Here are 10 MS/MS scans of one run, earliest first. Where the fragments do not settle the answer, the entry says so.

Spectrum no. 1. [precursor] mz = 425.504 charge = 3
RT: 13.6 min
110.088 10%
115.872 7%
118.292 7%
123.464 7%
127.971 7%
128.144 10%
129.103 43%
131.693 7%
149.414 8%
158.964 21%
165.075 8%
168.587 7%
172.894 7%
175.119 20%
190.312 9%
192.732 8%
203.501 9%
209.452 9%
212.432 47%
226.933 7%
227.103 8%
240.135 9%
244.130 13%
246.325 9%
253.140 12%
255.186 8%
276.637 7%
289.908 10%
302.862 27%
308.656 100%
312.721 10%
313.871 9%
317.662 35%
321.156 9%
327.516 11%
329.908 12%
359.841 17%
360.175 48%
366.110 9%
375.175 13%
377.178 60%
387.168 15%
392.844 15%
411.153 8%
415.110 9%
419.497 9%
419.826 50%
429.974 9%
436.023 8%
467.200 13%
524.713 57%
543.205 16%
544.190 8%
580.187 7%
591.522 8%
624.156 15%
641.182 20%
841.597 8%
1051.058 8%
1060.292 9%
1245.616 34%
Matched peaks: y1 +R = 175.119, y3 +SD = 377.178, y4++ +K = 253.140, y5++ +E = 317.662, y6++ +D = 375.175, b2 +KD = 244.130, b5 +S(ph)DD = 641.182, y5-H2O++ = 308.656, y8-H3PO4++ = 467.200, y9-H3PO4++ = 524.713, b2-NH3 = 227.103, b5-H3PO4 = 543.205, b5-NH3 = 624.156, precursor-H3PO4+++ = 392.844, precursor-H2O+++ = 419.497, precursor-NH3+++ = 419.826
Peptide call: KDS(ph)DDEKSDR
How sure: high, 99%
From protein: GTPase-activating protein and VPS9 domain-containing protein 1 (GAPVD1, Q14C86)
Taxon: Homo sapiens
Observed mass: 1273.490 Da

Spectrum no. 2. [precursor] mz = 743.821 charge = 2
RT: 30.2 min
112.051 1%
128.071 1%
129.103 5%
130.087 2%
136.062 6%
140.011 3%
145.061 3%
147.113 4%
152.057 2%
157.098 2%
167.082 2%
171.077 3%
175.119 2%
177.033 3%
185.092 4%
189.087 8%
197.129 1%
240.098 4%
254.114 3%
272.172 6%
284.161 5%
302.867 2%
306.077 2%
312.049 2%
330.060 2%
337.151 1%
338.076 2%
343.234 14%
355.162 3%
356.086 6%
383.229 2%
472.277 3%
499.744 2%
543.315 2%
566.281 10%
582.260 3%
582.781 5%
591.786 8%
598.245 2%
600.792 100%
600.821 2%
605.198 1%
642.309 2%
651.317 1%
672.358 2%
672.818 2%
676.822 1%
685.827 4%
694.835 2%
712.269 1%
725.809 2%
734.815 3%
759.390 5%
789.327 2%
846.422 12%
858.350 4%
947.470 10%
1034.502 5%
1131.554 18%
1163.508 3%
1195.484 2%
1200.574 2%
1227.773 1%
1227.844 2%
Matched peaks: y1 +K = 147.113, y3 +PV = 343.234, y4 +E = 472.277, y5 +A = 543.315, y6 +E = 672.358, y7 +S = 759.390, y8 +S = 846.422, y9 +T = 947.470, y10 +S = 1034.502, y11 +P = 1131.554, y11++ = 566.281, b2 +ST = 189.087, b3 +S(ph) = 356.086, y1-H2O = 129.103, y1-NH3 = 130.087, y12-H3PO4 = 1200.574, y12-H3PO4++ = 600.792, y13-H3PO4++ = 651.317, b2-H2O = 171.077, b3-H2O = 338.076, b4-H3PO4 = 355.162, precursor-H3PO4++ = 694.835, precursor-H2O++ = 734.815, int(PS-CO) = 157.098, int(PS-H2O) = 167.082, int(PS) = 185.092, int(PV) = 197.129
Peptide call: STS(ph)PSTSSEAEPVK
How sure: high, 99%
From protein: Isoform 2 of Serine/threonine-protein kinase MRCK alpha (CDC42BPA, Q5VT25-2)
Taxon: Homo sapiens
Observed mass: 1485.627 Da

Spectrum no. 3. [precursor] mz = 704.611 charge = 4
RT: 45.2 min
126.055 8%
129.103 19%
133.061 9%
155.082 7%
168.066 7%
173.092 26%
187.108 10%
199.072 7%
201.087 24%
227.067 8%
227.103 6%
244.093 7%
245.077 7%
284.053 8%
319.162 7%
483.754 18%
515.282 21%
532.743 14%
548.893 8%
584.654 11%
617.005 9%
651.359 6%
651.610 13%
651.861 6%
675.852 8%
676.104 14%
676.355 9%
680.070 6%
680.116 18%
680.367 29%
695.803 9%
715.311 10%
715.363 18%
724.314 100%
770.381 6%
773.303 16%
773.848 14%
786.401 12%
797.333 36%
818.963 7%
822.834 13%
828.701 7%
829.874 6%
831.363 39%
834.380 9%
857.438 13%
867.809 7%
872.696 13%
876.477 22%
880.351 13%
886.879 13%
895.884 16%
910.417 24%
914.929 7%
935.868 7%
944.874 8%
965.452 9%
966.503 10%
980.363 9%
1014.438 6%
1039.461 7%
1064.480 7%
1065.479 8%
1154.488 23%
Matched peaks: y9 = 1064.480, y9++ = 532.743, y25++++ = 675.852, b17++ = 876.477, b17+++ = 584.654, b18+++ +P = 617.005, y1-H2O = 129.103, y7-H3PO4 = 770.381, y9-H3PO4 = 966.503, y9-H3PO4++ = 483.754, y16-NH3++ = 857.438, precursor-H3PO4++++ = 680.116, y25++++ isotope = 676.104, y25++++ 2nd isotope = 676.355, precursor-H3PO4++++ isotope = 680.367, y9 isotope = 1065.479
Peptide call: DPTQKPSPHPVKPLSAAPVEGS(ph)PDRK
How sure: low, 60%
Observed mass: 2814.415 Da

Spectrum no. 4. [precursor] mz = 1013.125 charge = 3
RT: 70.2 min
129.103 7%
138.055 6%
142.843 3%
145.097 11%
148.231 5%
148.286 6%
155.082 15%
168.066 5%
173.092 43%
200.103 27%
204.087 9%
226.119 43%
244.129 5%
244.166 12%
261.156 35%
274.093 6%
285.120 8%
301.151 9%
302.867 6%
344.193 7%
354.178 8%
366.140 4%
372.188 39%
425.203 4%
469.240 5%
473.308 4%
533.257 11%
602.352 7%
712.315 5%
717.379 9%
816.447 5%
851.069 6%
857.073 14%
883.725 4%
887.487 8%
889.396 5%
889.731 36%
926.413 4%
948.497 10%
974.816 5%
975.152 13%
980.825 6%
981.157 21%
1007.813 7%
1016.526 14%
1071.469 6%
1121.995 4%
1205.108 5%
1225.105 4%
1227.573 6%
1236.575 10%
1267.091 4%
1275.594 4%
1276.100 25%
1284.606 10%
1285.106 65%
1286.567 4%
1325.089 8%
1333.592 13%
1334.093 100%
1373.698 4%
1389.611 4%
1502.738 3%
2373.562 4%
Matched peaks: y2 +PK = 244.166, y4 +TK = 473.308, y5 +E = 602.352, y6 +D = 717.379, y7 +V = 816.447, y8 +A = 887.487, y9 +E = 1016.526, y24++ = 1333.592, b2 +AT = 173.092, b3 +A = 244.129, b4 +Q = 372.188, b5 +P = 469.240, y1-H2O = 129.103, y24-H3PO4++ = 1284.606, y24-NH3++ = 1325.089, b2-H2O = 155.082, b3-H2O = 226.119, b4-H2O = 354.178, a2 = 145.097, a4 = 344.193, int(TAQ) = 301.151, int(PPTE) = 425.203
Peptide call: ATAQPPTETGESS(ph)QAEENIEAVDETKPK
How sure: very low, 30%
Close rivals: ATAQPPTETGES(ph)SQAEENIEAVDETKPK [very low, 30%]; ATAQPPT(ph)ETGESSQAEENIEAVDETKPK [very low, 15%]; ATAQPPTET(ph)GESSQAEENIEAVDETKPK [very low, 10%]
Too few site-determining ions to place the modification firmly.
From protein: Neuromodulin (GAP43, P17677)
Taxon: Homo sapiens
Observed mass: 3036.353 Da

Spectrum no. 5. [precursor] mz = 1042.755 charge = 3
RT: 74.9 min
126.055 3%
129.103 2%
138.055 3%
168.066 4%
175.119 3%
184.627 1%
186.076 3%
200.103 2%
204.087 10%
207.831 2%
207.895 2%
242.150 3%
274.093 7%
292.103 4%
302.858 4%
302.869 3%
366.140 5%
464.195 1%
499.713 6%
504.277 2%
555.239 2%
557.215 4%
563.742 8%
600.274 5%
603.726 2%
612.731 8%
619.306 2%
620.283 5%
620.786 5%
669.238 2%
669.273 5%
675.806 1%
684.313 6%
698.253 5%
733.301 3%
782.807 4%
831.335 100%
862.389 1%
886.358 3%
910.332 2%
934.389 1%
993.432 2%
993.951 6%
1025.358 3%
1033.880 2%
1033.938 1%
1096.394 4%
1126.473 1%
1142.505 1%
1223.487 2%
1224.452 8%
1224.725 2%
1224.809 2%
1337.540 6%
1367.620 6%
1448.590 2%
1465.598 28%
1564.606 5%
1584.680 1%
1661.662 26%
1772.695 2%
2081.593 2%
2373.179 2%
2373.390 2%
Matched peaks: y1 +R = 175.119, y4 +TVE = 504.277, y5 +D = 619.306, y7 +NE = 862.389, y8 +M = 993.432, y10 +DD = 1223.487, y13 +PED = 1564.606, y13++ = 782.807, y14 +P = 1661.662, y14++ = 831.335, b6 = 698.253, b8 +PD = 910.332, b9 +D = 1025.358, b10 +A = 1096.394, b11 +Q = 1224.452, b11++ = 612.731, b12 +L = 1337.540, b12++ = 669.273, b13 +Q = 1465.598, b13++ = 733.301, y15-NH3 = 1772.695, b6-H3PO4 = 600.274, b9-H3PO4++ = 464.195, b10-H3PO4++ = 499.713, b11-H3PO4 = 1126.473, b11-H3PO4++ = 563.742, b11-H2O++ = 603.726, b12-H3PO4++ = 620.283, b13-H3PO4 = 1367.620, b13-H3PO4++ = 684.313, b16-NH3++ = 886.358, int(AQ) = 200.103, int(QL) = 242.150, int(PPEDDD) = 669.238, b12-H3PO4++ isotope = 620.786
Peptide call: TS(ph)RGSEPDDAQLQPPEDDDMNEDTVER
How sure: low, 45%
Close rivals: TSRGS(ph)EPDDAQLQPPEDDDMNEDTVER [low, 40%]; T(ph)SRGSEPDDAQLQPPEDDDMNEDTVER [very low, 15%]
Too few site-determining ions to place the modification firmly.
From protein: RELT-like protein 2 (RELL2, Q8NC24)
Taxon: Homo sapiens
Observed mass: 3125.243 Da

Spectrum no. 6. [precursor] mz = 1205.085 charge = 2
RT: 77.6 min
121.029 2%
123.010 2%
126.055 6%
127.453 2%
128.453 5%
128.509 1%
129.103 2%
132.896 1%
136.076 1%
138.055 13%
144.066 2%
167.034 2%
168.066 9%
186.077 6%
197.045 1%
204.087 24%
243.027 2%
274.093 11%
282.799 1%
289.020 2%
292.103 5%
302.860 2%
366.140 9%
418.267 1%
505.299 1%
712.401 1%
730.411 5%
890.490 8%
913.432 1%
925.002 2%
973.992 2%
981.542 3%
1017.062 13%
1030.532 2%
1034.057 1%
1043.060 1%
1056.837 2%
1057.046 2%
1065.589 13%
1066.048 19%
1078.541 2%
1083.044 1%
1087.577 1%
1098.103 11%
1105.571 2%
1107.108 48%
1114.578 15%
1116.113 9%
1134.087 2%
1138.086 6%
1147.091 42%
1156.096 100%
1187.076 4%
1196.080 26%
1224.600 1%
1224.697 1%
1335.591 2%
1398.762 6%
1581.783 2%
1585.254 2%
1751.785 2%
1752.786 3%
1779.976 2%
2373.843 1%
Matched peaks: y4 = 418.267, y5 +S = 505.299, y7 +PQ = 730.411, y10 +TQQ = 1087.577, y13 +PLT = 1398.762, y16 +PQR = 1779.976, y16++ = 890.490, y17++ +S(ph) = 973.992, y18++ +L = 1030.532, y19++ +A = 1066.048, y20++ +P = 1114.578, y1-H2O = 129.103, y7-H2O = 712.401, y17-H3PO4++ = 925.002, y18-H3PO4++ = 981.542, y19-H3PO4++ = 1017.062, y19-H2O++ = 1057.046, y20-H3PO4++ = 1065.589, y20-H2O++ = 1105.571, b8-H3PO4 = 913.432, b14-H3PO4 = 1581.783, b20-H3PO4++ = 1083.044, precursor-H3PO4++ = 1156.096, precursor-H2O++ = 1196.080
Peptide call: T(ph)PALS(ph)PQRPLTTQQPQSGTLK
How sure: high, 99%
From protein: Synapsin-2 (SYN2, Q92777)
Taxon: Homo sapiens
Observed mass: 2408.155 Da

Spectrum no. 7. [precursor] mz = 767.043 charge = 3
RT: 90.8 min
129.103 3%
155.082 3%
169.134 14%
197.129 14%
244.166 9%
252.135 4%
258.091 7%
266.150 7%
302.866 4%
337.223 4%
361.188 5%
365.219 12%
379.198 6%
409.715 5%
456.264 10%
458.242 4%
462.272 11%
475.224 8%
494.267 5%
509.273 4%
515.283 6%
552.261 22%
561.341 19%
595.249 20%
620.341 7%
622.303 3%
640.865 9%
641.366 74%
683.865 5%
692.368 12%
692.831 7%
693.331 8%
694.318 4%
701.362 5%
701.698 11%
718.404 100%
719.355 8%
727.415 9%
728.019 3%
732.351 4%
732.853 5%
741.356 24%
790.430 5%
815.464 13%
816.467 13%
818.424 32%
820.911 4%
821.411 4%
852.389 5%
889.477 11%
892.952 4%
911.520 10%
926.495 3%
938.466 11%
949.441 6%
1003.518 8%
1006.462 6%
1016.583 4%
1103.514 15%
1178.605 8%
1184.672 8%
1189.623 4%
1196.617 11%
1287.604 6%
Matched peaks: y2 +PK = 244.166, y5 +PSS(ph) = 595.249, y6 +V = 694.318, y8 +SA = 852.389, y9 +P = 949.441, y9++ = 475.224, y10 +G = 1006.462, y11 +P = 1103.514, y11++ = 552.261, y13 +PS = 1287.604, y14++ +P = 692.831, y15++ +P = 741.356, b2 +VP = 197.129, b4 +PA = 365.219, b5 +P = 462.272, b6 +V = 561.341, b8 +PC(cam) = 818.424, b12 = 1196.617, y1-H2O = 129.103, y13-H3PO4 = 1189.623, y15-H3PO4++ = 692.368, y15-H2O++ = 732.351, y17-H3PO4++ = 820.911, b12-H2O = 1178.605, a2 = 169.134, a4 = 337.223, a8 = 790.430, int(PG) = 155.082, int(PGP) = 252.135, int(PC(cam)) = 258.091, int(PPA) = 266.150, int(PPPS) = 379.198, int(PGPSAV) = 509.273, int(PAPVPC(cam)) = 622.303, y14++ isotope = 693.331, y15-H2O++ isotope = 732.853, y17-H3PO4++ isotope = 821.411
Peptide call: VPPAPVPC(cam)PPPSPGPSAVPSS(ph)PK
How sure: medium, 70%
Close rivals: VPPAPVPC(cam)PPPSPGPSAVPS(ph)SPK [very low, 25%]
Too few site-determining ions to place the modification firmly.
From protein: BAG family molecular chaperone regulator 3 (BAG3, O95817)
Taxon: Homo sapiens
Observed mass: 2298.107 Da

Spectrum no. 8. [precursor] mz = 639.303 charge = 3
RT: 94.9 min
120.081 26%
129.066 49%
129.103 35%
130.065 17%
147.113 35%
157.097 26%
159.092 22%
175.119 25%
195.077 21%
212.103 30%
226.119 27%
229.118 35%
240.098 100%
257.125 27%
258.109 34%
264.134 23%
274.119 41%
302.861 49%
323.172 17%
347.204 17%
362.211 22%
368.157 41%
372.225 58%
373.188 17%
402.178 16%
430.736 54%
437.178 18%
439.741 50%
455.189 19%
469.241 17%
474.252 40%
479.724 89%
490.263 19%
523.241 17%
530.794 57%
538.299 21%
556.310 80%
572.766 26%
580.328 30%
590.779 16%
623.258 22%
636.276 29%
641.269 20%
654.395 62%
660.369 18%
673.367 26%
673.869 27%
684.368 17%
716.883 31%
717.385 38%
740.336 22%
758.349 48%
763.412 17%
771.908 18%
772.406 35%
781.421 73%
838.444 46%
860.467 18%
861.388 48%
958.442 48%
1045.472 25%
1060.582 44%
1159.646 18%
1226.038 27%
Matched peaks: y1 +K = 147.113, y3 +PQ = 372.225, y5 +PS(ph) = 636.276, y7 +PQ = 861.388, y8 +P = 958.442, y8++ = 479.724, y9 +S = 1045.472, y9++ = 523.241, b2 +EQ = 258.109, b6 = 758.349, y1-H2O = 129.103, y5-H3PO4 = 538.299, y7-H3PO4 = 763.412, y8-H3PO4 = 860.467, y8-H3PO4++ = 430.736, y9-H3PO4++ = 474.252, y10-H3PO4 = 1060.582, y10-H3PO4++ = 530.794, y11-H3PO4 = 1159.646, y11-H3PO4++ = 580.328, y12-H3PO4++ = 673.367, y13-H3PO4++ = 716.883, b2-H2O = 240.098, b3-H2O = 368.157, b4-H2O = 455.189, b5-H2O = 641.269, b6-H2O = 740.336, int(PQ) = 226.119, int(QQ) = 257.125, int(SW) = 274.119, int(PPQ) = 323.172, int(SWV) = 373.188, int(QSW) = 402.178, imm W = 159.092, y12-H3PO4++ isotope = 673.869, y13-H3PO4++ isotope = 717.385
Peptide call: EQQSWVISPPQPS(ph)PQK
How sure: fairly high, 95%
From protein: Calmodulin-regulated spectrin-associated protein 2 (CAMSAP2, Q08AD1)
Taxon: Homo sapiens
Observed mass: 1914.887 Da

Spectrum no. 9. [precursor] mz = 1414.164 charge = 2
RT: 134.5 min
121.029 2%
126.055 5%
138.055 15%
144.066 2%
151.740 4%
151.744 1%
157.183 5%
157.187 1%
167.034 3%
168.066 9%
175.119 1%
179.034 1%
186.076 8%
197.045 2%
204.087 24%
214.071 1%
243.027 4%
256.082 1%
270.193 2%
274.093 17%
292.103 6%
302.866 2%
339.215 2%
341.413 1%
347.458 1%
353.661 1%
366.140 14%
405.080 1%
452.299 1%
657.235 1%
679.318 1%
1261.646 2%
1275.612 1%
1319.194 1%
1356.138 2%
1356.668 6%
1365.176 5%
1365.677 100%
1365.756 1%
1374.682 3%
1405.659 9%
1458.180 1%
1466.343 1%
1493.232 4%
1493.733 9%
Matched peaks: y1 +R = 175.119, y11 = 1261.646, b2 +RL = 270.193, b5 +S(ph)LE = 679.318, b3-H3PO4 = 339.215, b4-H3PO4 = 452.299, precursor-H3PO4++ = 1365.176, precursor-NH3++ = 1405.659
Peptide call: RLS(ph)LESEGAGEGAAASPELSALEEAFR
How sure: low, 55%
Close rivals: RLSLESEGAGEGAAAS(ph)PELSALEEAFR [very low, 5%]
Too few site-determining ions to place the modification firmly.
Observed mass: 2826.313 Da

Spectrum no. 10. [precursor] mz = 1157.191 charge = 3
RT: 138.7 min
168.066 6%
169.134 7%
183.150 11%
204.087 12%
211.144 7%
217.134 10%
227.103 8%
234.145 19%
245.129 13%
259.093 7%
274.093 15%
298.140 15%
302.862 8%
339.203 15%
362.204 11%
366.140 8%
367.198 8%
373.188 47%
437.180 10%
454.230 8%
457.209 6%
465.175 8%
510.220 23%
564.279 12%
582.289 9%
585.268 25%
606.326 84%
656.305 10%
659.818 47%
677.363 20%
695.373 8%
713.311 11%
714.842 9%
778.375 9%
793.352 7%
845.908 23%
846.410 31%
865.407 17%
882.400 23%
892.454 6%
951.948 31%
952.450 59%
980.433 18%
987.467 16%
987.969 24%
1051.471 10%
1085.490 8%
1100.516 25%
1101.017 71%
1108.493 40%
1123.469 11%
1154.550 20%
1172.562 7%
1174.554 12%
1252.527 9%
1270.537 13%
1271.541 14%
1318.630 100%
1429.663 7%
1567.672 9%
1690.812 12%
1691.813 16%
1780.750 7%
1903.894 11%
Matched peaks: y2 +SK = 234.145, y3 +Q = 362.204, y5 +PF = 606.326, y7 +GD = 778.375, y8 +S = 865.407, y9 +D = 980.433, y10 +A = 1051.471, y11 +G = 1108.493, y13 +PL = 1318.630, y13++ = 659.818, y16 +PFQ = 1690.812, y16++ = 845.908, y18++ +PD = 951.948, y19++ +A = 987.467, y21++ +PE = 1100.516, b4 = 465.175, b7 +SQL = 793.352, b11 = 1123.469, b12 +F = 1270.537, b15 +PEA = 1567.672, y14-NH3 = 1429.663, y14-H2O++ = 714.842, b4-H3PO4 = 367.198, b5-H3PO4 = 454.230, b6-H3PO4 = 582.289, b7-H3PO4 = 695.373, b12-H3PO4 = 1172.562, b12-H2O = 1252.527, a4 = 437.180, int(PL-CO) = 183.150, int(PL) = 211.144, int(FP-CO) = 217.134, int(PE) = 227.103, int(FP) = 245.129, int(PEA) = 298.140, int(QPL) = 339.203, int(PFQ) = 373.188, int(PDPF) = 457.209, int(PEAPD) = 510.220, int(PDPFQ) = 585.268, y16++ isotope = 846.410, y18++ isotope = 952.450, y19++ isotope = 987.969, b12 isotope = 1271.541, y16 isotope = 1691.813
Peptide call: ST(ph)PVSQLGSADFPEAPDPFQPLGADSGDPFQSK
How sure: low, 55%
Close rivals: S(ph)TPVSQLGSADFPEAPDPFQPLGADSGDPFQSK [low, 40%]
Too few site-determining ions to place the modification firmly.
From protein: Epidermal growth factor receptor substrate 15-like 1 (EPS15L1, Q9UBC2)
Taxon: Homo sapiens
Observed mass: 3468.551 Da

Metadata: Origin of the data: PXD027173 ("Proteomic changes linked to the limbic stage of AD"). The sample derives from Homo sapiens. Experimental condition: material: brain tissue, entorhinal cortex; clinical group: Alzheimer's disease (Braak stage III-IV); extract: Fe(III)-IMAC phosphopeptide enrichment. Proteolytic enzyme: trypsin. Spectra from Q Exactive HF, fragmentation method HCD.